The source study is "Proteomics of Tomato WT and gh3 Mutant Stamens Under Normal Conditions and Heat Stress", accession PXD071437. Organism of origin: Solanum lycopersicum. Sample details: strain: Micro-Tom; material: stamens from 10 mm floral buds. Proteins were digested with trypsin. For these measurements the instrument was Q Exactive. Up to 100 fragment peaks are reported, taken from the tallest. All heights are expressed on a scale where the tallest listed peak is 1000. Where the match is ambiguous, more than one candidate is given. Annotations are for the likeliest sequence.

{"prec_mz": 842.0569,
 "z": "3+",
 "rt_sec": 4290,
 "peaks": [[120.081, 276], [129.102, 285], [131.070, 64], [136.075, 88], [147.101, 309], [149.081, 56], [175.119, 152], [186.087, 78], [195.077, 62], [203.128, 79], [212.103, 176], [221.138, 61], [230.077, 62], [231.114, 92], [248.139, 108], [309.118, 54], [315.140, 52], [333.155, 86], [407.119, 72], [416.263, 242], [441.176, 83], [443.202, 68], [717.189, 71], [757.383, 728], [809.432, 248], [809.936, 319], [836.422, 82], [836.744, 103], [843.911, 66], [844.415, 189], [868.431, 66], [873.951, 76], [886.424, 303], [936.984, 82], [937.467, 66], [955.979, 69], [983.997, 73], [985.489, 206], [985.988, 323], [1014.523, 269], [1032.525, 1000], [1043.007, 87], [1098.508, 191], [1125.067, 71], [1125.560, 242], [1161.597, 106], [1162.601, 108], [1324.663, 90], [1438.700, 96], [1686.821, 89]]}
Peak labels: 175.12 y1 +R, 416.26 y3 +LQ, 757.38 y6 +PED, 886.42 y7 +E, 1014.52 y8 +K, 1161.60 y9 +F, 1324.66 y10 +Y, 1438.70 y11 +N, 1686.82 y13 +TF, 843.91 y13^2, 985.49 y16^2 +PSV, 212.10 b2 +NP, 441.18 b4 +ND, 195.08 b2-NH3, 309.12 b3-NH3, 120.08 F immonium, 136.08 Y immonium, 985.99 y16^2 isotope, 1162.60 y9 isotope
What it could be:
1. NPNDNPSVTFNYFKEPEDLQR	90%
Mods: none | Calculated mass: 2523.1666 Da | Precursor error: -7.0 ppm | Cleavages seen: 12 of 20 | Protein: SPX domain-containing protein (A0A3Q7IPT1) | Residues: 1068-1088 | Taxon: Solanum lycopersicum | Measured neutral mass: 2523.149 Da | Residues whose order the peaks leave open: N1-P2, N3-D4, P6-V8, T9-F10, P16-D18, L19-Q20